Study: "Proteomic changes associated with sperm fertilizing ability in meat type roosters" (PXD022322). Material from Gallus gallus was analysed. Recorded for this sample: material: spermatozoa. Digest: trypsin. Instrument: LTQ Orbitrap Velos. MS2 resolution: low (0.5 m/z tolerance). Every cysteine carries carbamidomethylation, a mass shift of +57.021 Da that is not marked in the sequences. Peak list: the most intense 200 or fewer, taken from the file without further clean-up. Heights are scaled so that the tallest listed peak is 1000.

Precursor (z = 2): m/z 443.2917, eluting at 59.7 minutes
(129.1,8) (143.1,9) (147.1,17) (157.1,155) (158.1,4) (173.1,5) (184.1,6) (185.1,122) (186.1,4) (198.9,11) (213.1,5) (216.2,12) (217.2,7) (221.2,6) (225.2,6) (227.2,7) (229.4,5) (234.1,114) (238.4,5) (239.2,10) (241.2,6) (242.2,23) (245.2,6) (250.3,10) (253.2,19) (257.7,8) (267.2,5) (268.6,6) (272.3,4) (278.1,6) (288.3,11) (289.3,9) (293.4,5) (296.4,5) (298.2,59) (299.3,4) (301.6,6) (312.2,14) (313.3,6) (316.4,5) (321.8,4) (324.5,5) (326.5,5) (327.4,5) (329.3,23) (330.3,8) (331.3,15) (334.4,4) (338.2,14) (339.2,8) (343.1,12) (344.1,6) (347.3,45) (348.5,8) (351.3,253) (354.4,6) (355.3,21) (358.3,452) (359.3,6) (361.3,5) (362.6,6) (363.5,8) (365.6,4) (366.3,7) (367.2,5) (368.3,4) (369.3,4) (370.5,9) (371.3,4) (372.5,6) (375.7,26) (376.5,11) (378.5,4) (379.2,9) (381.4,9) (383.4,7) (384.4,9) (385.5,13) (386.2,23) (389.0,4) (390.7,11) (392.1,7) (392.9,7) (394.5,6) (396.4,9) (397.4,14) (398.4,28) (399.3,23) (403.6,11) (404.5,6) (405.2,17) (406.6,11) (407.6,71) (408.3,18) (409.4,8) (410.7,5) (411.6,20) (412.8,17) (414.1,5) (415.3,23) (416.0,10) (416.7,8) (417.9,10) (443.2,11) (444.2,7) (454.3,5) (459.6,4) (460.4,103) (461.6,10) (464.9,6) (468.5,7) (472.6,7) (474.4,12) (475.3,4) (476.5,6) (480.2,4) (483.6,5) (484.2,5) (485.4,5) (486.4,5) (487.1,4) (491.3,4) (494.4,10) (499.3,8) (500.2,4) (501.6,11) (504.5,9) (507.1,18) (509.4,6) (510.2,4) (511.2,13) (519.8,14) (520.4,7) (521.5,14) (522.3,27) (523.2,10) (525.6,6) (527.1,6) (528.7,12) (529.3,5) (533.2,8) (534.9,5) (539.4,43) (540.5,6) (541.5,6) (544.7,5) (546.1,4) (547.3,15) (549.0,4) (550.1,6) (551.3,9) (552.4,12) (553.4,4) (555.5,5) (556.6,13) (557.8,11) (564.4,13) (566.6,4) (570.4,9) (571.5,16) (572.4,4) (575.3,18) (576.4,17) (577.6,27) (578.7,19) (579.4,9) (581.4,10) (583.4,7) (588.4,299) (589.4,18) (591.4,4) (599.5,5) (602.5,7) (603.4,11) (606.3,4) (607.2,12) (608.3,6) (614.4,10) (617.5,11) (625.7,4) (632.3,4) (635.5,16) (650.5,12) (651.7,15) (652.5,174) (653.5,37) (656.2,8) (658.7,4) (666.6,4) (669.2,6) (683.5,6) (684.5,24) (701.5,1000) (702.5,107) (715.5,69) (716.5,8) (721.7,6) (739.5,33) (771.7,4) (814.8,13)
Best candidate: ALLQILSK
Confidence: almost certain
Modified residues: none
Molecular formula: C41H76N10O11
Precursor error: -0.7 ppm
Share of listed intensity explained: 56%
Bond coverage: 6 of 7
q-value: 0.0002
Protein: Zona pellucida-binding protein 1 (ZPBP1, Q6Q2W4)
Species: Gallus gallus
Measured neutral mass: 884.569 Da
Stretches of unproven order: A1-L2
Fragment annotation: 234.1 = y2 +SK | 347.3 = y3 +L | 460.4 = y4 +I | 588.4 = y5 +Q | 701.5 = y6 +L | 351.3 = y6²⁺ | 185.1 = b2 +AL | 298.2 = b3 +L | 539.4 = b5 +QI | 652.5 = b6 +L | 739.5 = b7 +S | 329.3 = y3-H2O | 684.5 = y6-NH3 | 522.3 = b5-NH3 | 157.1 = a2 | 398.4 = a4 | 523.2 = b5-NH3+i | 540.5 = b5+i | 589.4 = y5+i | 653.5 = b6+i | 702.5 = y6+i